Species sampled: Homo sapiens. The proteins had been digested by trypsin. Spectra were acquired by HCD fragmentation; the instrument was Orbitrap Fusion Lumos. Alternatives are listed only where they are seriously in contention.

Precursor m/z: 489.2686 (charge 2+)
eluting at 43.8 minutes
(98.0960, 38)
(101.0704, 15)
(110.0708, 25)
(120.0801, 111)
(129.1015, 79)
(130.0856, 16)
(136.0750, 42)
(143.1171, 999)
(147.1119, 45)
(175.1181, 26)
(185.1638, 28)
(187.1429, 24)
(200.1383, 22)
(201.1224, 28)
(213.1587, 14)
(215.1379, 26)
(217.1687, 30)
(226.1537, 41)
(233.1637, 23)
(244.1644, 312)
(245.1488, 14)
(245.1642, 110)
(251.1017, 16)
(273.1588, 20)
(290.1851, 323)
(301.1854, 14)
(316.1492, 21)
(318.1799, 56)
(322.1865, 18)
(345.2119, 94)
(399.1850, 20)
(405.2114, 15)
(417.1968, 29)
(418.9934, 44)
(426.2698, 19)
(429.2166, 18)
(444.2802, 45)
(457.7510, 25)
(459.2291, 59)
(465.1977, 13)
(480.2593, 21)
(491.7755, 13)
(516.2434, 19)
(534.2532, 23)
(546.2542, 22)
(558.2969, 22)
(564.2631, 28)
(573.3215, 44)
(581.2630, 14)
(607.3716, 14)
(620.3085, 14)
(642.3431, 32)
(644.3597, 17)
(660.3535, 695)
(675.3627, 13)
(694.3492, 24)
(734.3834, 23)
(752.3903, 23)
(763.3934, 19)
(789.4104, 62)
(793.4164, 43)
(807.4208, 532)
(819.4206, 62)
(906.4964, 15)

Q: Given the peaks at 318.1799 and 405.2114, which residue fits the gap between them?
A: Observed 87.0315, residue mass 87.0320, matched to serine (S).

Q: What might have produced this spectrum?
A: [Carbamidomethyl]-IFSEVTPK
Probability correct: 85%

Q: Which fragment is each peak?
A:
147.1119 y1
244.1644 y2
345.2119 y3
444.2802 y4
573.3215 y5
660.3535 y6
807.4208 y7
318.1799 b2
405.2114 b3
534.2532 b4
129.1015 y1-H2O
130.0856 y1-NH3
226.1537 y2-H2O
426.2698 y4-H2O
642.3431 y6-H2O
789.4104 y7-H2O
516.2434 b4-H2O
143.1171 a1
290.1851 a2
480.2593 parent-H2O++
201.1224 int VT
316.1492 int SEV
417.1968 int SEVT
120.0801 F immonium